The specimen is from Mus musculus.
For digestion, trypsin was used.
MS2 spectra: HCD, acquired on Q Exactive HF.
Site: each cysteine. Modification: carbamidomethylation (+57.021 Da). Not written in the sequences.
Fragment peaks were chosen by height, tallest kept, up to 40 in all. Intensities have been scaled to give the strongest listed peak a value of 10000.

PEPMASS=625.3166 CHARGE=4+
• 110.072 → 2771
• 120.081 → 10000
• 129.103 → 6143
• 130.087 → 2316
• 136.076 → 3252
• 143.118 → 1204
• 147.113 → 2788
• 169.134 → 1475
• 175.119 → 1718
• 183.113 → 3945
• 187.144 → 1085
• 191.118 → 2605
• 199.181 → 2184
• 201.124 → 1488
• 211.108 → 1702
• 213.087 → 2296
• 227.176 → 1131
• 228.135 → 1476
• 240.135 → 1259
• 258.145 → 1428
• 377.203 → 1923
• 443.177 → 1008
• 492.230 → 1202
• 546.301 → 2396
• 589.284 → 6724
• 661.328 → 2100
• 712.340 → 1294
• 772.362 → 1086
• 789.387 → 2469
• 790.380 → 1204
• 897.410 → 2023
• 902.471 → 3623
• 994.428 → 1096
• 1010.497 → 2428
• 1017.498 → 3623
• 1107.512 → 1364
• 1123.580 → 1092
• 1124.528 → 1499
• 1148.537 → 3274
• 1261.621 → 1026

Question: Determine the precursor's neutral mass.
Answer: Result 2497.237 Da; calc: (m/z − 1.00728) × 4.

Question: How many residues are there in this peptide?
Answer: Its length is 20 residues.

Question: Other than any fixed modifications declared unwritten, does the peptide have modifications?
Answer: No, there is none to report.

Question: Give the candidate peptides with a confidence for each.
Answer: LNSDFDRYLLLMDLQDRNEK (0.99)

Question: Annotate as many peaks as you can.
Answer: 120.081 imm F; 129.103 y1-H2O; 130.087 y1-NH3; 136.076 imm Y; 147.113 y1; 199.181 internal LL-CO; 211.108 b2-NH3; 227.176 internal LL; 228.135 b2; 258.145 y2-H2O; 546.301 y4; 661.328 y5; 772.362 y6-NH3; 789.387 y6; 790.380 b13-NH3 2+; 902.471 y7; 994.428 b8-NH3; 1017.498 y8; 1107.512 b9-NH3; 1148.537 y9; 1261.621 y10